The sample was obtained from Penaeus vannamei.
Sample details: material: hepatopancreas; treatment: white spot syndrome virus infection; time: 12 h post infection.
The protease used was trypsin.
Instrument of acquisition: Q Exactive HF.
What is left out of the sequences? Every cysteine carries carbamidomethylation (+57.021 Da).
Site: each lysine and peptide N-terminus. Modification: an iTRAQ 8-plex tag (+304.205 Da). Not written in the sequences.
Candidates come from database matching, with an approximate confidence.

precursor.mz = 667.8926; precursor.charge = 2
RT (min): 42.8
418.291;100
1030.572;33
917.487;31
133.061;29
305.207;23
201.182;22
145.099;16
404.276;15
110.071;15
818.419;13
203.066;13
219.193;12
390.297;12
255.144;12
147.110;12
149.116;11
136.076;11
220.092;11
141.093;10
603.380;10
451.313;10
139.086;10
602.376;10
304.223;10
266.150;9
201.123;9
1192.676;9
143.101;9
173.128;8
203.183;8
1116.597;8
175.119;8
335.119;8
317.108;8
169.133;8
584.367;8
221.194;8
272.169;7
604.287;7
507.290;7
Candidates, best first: {"IVTIMSNPR": "very high, 99%"}
Precursor mass error: +0.9 ppm | Share of listed intensity explained: 14% | Bond coverage: 5 of 8 | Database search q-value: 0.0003 | From protein: Small ribosomal subunit protein uS13 (C7M84_020559, A0A3R7SHM1) | Protein positions: 67-75 | Precursor neutral mass: 1333.771 Da | Residues the ladder does not order: T3-I4, M5-N7
Ion assignments:
418.291;100 <?>
1030.572;33 <?>
917.487;31 <y8>
133.061;29 <?>
305.207;23 <?>
201.182;22 <?>
145.099;16 <?>
404.276;15 <?>
110.071;15 <?>
818.419;13 <y7>
203.066;13 <?>
219.193;12 <?>
390.297;12 <?>
255.144;12 <y2-NH3>
147.110;12 <?>
149.116;11 <?>
136.076;11 <?>
220.092;11 <?>
141.093;10 <?>
603.380;10 <?>
451.313;10 <?>
139.086;10 <?>
602.376;10 <?>
304.223;10 <?>
266.150;9 <?>
201.123;9 <?>
1192.676;9 <?>
143.101;9 <?>
173.128;8 <?>
203.183;8 <?>
1116.597;8 <?>
175.119;8 <y1>
335.119;8 <?>
317.108;8 <?>
169.133;8 <?>
584.367;8 <?>
221.194;8 <?>
272.169;7 <y2>
604.287;7 <y5>
507.290;7 <?>